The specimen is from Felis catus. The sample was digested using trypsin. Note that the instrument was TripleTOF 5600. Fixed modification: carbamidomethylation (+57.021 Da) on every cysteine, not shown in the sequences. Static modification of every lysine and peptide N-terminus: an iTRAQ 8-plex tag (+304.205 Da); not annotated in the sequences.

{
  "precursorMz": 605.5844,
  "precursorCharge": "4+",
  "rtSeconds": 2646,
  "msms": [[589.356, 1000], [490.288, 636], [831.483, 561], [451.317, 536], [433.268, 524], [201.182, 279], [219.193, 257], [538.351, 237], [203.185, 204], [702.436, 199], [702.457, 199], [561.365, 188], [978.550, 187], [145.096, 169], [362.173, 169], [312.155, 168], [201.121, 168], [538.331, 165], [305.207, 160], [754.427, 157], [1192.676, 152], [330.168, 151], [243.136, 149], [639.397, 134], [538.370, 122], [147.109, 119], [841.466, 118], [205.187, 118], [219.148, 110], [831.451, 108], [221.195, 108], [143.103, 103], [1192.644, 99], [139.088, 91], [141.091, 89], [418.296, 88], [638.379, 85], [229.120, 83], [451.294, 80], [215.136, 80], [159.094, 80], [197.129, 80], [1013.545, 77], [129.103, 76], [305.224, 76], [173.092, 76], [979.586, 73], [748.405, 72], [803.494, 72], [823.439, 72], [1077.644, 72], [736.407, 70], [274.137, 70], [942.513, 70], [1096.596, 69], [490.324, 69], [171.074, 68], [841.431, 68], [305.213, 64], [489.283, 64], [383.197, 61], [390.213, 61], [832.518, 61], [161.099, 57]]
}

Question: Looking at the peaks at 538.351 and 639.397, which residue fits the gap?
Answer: The distance between the peaks is 101.046, which fits the residue mass of threonine (T), 101.048.

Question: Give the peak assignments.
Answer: internal TA-CO at 145.096 | internal TA at 173.092 | internal DI-CO at 201.121 | internal DI at 229.120 | internal LE at 243.136 | internal TAT at 274.137 | intact tag at 305.213 | internal DIT-H2O at 312.155 | internal DIT at 330.168 | internal FVD at 362.173 | b1 at 433.268 | y1 at 451.317 | b2 at 490.288 | y2 at 538.351 | a3 at 561.365 | b3 at 589.356 | y3 at 639.397 | b4 at 702.436 | y4-H2O at 736.407 | y4 at 754.427 | a5 at 803.494 | y5-H2O at 823.439 | b5 at 831.483 | y5 at 841.466 | y6 at 942.513 | b6 at 978.550 | y7 at 1013.545 | b7 at 1077.644 | y8-H2O at 1096.596 | b8 at 1192.644

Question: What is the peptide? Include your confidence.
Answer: QGVLEFVDITATSDTSK
Est. probability: 99%
Next best: none

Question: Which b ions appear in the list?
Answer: b1, b2, b3, b4, b5, b6, b7 and b8.

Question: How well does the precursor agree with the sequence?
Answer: The computed m/z is 605.5849; the error is therefore -0.8 ppm.

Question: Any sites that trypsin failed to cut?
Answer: No missed cleavages.